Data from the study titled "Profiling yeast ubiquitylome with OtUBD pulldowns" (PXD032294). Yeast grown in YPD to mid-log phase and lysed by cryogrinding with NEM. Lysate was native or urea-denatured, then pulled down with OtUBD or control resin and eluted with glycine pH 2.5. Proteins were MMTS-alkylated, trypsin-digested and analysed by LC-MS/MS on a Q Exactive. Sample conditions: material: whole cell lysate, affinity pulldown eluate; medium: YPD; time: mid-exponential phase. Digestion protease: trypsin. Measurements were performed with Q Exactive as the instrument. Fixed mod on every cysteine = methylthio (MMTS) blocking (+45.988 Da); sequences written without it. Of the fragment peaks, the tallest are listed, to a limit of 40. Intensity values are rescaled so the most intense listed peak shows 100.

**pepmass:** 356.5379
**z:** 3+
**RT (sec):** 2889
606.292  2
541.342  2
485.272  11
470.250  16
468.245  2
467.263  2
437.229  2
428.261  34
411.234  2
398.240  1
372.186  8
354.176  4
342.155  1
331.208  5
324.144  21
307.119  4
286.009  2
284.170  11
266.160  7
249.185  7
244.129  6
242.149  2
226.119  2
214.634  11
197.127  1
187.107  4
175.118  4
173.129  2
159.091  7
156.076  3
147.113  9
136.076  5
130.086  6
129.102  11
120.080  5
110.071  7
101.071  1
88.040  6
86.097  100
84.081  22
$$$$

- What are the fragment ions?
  [(147.113, "y1 +K"), (284.170, "y2 +H"), (470.250, "y3 +W"), (244.129, "b2 +DK"), (372.186, "b3 +Q"), (485.272, "b4 +L"), (129.102, "y1-18"), (130.086, "y1-17"), (266.160, "y2-18"), (226.119, "b2-18"), (354.176, "b3-18"), (467.263, "b4-18"), (468.245, "b4-17"), (88.040, "a1"), (242.149, "QL internal"), (324.144, "WH internal"), (437.229, "IWH internal"), (84.081, "imm. K-17"), (86.097, "imm. L/I"), (101.071, "imm. Q"), (110.071, "imm. H"), (159.091, "imm. W")]

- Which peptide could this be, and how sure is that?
  DKQLIWHK
Probability correct: 0.99

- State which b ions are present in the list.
  b2, b3 and b4.

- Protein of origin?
  Transposon Ty1-DR6 Gag-Pol polyprotein (TY1B-DR6, P0C2I3), residues 1588 to 1595; number of other genes with the same peptide: 41.

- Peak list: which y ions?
  y1, y2 and y3.

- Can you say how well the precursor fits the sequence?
  theoretical_mz=356.5381; error=-0.5 ppm.